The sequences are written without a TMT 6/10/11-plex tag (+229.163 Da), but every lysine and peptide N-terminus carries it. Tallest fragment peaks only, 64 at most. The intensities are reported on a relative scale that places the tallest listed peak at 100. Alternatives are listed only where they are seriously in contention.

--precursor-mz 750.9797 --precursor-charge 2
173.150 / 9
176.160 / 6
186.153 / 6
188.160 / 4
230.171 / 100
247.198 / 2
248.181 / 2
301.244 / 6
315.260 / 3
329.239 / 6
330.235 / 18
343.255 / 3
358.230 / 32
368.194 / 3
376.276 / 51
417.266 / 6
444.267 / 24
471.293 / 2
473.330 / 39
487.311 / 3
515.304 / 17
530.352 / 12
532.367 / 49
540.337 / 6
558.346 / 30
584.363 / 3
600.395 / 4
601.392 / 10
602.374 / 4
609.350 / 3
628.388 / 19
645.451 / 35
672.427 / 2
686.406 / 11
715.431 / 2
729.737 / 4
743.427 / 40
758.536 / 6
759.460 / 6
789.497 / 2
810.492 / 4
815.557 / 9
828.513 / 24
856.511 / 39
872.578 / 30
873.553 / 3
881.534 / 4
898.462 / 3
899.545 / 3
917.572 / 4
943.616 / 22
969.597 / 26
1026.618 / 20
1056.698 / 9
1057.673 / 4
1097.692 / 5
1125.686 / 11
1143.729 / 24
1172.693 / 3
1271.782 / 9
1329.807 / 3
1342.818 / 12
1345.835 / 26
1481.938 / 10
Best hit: QSLAGGIIGVK (firm, 99%)
PTMs: only the fixed ones
Mass error: +0.5 ppm
Measured neutral mass: 1499.945 Da
Peak assignments:
intact tag: 230.171
y1: 376.276
y3: 532.367
b6: 743.427
b7: 856.511
y4: 645.451
b1: 358.230
y7: 872.578
b3: 558.346
b8: 969.597
a7: 828.513
y10: 1143.729
y8: 943.616
b9: 1026.618
a1: 330.235
a3: 530.352
b5: 686.406
b10: 1125.686
y6: 815.557
y9: 1056.698
a2: 417.266
b3-H2O: 540.337
y5: 758.536
a10: 1097.692
a6: 715.431

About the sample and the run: The sample under study is from Canis lupus familiaris. Sample details: strain: MDCK-II. Proteolysis was carried out with trypsin. The experiment used Orbitrap Fusion Lumos as its mass spectrometer.